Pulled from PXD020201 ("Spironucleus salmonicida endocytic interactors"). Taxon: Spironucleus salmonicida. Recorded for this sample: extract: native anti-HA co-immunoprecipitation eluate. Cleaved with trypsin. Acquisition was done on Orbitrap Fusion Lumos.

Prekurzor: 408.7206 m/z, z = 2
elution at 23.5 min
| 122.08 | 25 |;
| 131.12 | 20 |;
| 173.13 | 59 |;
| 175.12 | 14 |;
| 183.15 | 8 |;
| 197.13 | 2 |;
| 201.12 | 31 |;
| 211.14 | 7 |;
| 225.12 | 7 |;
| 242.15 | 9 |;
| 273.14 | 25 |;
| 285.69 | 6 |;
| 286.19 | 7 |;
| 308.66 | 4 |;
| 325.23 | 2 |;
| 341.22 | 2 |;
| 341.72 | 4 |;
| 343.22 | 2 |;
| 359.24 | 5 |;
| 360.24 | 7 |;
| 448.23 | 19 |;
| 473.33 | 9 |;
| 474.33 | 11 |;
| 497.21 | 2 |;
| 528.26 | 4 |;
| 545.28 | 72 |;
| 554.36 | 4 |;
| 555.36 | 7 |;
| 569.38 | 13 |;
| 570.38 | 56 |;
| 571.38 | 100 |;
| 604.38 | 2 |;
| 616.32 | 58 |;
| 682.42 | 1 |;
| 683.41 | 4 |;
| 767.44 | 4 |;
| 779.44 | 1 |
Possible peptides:
1. SLAPWSR: probable
PTMs: none | Theoretical neutral mass: 815.4290 Da | Explained intensity: 47% | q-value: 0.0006 | From protein: Dynein heavy chain (SS50377_14661, V6LX80) | Position in protein: 4885-4891 | Protein's organism: Spironucleus salmonicida | Observed mass: 815.427 Da | Residues whose order the peaks leave open: S1-L2, W5-S6
Identified fragments: 173.13 a2; 175.12 y1; 201.12 b2; 273.14 y4(2+); 308.66 y5(2+); 448.23 y3; 528.26 y4-NH3; 545.28 y4; 616.32 y5